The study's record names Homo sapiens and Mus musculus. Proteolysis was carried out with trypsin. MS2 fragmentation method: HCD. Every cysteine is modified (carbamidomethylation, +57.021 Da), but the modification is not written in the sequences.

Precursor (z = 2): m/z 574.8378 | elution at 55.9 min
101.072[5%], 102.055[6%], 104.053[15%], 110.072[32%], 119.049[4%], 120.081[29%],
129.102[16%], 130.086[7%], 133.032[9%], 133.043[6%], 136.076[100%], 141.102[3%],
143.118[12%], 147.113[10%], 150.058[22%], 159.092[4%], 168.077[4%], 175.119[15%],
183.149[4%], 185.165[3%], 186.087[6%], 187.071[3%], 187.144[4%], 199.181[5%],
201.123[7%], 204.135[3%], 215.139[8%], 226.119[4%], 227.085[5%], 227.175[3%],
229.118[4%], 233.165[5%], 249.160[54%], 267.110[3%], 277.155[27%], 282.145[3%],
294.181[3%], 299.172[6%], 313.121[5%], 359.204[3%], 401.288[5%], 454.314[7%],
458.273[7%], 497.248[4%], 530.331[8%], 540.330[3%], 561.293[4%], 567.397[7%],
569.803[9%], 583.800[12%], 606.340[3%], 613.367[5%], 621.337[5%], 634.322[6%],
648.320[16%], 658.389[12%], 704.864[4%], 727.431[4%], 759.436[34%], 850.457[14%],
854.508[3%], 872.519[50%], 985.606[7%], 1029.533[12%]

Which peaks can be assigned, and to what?
imm Q = 101.072, imm E = 102.055, imm Y = 136.076, y1 = 175.119, internal-LT-CO = 187.144, internal-LL-CO = 199.181, internal-LT = 215.139, internal-LL = 227.175, a2 = 249.160, b2 = 277.155, y3 = 401.288, y4 = 530.331, y5 = 658.389, y6 = 759.436, y7-H2O = 854.508, y7 = 872.519, y8 = 985.606

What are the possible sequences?
YLLTQELLR [confident]

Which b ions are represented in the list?
b2.

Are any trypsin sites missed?
Zero missed sites.

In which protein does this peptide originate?
Piezo-type mechanosensitive ion channel component 1 (Piezo1, E2JF22, Mus musculus), residues 1539 to 1547; it is shared, with other genes numbering 1.